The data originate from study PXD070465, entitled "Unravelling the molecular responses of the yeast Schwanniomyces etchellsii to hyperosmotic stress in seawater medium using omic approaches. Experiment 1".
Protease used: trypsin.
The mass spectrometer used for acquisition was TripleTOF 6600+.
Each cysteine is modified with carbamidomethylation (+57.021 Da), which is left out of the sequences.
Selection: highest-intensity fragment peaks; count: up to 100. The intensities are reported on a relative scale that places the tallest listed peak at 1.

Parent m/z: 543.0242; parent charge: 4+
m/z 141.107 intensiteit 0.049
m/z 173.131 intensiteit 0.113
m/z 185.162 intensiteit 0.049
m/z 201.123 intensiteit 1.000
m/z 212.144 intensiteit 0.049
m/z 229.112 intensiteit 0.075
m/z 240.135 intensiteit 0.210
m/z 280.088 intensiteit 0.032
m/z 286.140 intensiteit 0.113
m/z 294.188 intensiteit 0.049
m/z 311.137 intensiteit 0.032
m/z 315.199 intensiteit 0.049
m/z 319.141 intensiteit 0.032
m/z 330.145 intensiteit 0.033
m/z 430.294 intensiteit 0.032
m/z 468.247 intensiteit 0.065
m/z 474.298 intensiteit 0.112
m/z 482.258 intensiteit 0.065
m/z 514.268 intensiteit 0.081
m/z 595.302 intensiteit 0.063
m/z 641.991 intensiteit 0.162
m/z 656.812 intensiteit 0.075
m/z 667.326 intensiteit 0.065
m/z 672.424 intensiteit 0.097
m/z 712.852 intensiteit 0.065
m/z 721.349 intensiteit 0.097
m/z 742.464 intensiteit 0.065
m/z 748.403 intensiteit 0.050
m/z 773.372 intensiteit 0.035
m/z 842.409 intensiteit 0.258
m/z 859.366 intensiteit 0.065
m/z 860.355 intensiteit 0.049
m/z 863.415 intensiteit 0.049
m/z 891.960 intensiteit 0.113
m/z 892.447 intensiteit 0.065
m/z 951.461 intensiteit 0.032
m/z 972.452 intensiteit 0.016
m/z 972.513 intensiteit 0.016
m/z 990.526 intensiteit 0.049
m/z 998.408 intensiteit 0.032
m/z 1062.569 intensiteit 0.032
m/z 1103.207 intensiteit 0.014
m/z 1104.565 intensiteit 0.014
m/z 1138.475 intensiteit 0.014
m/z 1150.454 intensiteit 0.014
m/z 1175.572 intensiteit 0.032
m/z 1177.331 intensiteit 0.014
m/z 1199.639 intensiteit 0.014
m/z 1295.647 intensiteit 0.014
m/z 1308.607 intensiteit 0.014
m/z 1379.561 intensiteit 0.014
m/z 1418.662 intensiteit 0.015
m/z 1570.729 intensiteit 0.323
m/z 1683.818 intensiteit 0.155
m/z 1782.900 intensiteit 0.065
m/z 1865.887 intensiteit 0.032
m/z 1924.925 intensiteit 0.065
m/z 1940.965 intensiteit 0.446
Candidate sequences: {"DLGTVIEEHANKNNCSVLR": 0.99}
Molecular formula: C89H149N29O32S
Calculated mass: 2168.0644 Da
Precursor error: +1.5 ppm
Cleavages seen: 11 of 18
Precursor neutral mass: 2168.068 Da
Identified fragments: 201.123 = a(2), 286.140 = b(3), 468.247 = b(5)-18, 474.298 = y(4), 514.268 = y(18)(4+), 712.852 = y(12)-17(2+), 721.349 = y(12)(2+), 842.409 = y(14)(2+), 891.960 = y(15)(2+), 972.513 = y(8)-18, 990.526 = y(8), 1104.565 = y(9), 1175.572 = y(10), 1295.647 = y(11)-17, 1570.729 = y(13), 1683.818 = y(14), 1782.900 = y(15), 1940.965 = y(17)